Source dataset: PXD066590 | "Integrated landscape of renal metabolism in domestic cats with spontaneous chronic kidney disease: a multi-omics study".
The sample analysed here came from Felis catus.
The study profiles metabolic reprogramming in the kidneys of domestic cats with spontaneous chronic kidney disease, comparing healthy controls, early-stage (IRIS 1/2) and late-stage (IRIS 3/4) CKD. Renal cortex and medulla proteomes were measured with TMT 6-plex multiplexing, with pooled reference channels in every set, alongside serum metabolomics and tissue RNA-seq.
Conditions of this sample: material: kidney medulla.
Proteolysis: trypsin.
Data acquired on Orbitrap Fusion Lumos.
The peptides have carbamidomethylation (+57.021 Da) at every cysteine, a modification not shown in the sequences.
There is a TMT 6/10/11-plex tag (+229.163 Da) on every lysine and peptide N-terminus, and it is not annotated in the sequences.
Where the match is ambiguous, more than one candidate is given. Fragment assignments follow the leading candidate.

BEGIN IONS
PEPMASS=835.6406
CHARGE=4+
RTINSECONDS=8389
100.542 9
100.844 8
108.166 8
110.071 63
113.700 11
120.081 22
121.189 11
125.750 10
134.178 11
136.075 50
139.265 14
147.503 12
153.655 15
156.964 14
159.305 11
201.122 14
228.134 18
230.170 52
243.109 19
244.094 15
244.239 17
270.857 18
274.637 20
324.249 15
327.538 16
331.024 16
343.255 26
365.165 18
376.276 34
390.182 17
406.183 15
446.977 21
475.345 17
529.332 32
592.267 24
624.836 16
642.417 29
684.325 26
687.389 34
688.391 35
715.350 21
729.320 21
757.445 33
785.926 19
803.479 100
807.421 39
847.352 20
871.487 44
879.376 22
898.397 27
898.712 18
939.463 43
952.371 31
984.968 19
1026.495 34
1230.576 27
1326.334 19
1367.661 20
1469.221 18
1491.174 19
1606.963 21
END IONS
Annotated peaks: y3 = 406.183 | y4 = 592.267 | y5 = 729.320 | y5 2+ = 365.165 | y7 = 939.463 | y8 = 1026.495 | y10 = 1230.576 | y11 2+ = 684.325 | b1 = 343.255 | b2 = 529.332 | b3 = 642.417 | b4 = 757.445 | b5 = 871.487 | imm(H) = 110.071 | imm(F) = 120.081 | intact tag = 230.170
Best hit: LWLDNTENDLNQGDDHGFSPLHWACR - probable
Modified residues: only the fixed ones
Theoretical neutral mass: 3338.5366 Da
Matched intensity: 35%
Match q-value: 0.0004
Organism: Felis catus
Precursor neutral mass: 3338.533 Da
Residues whose order the peaks leave open: T6-D15, G17-F18, P20-L21, A24-R26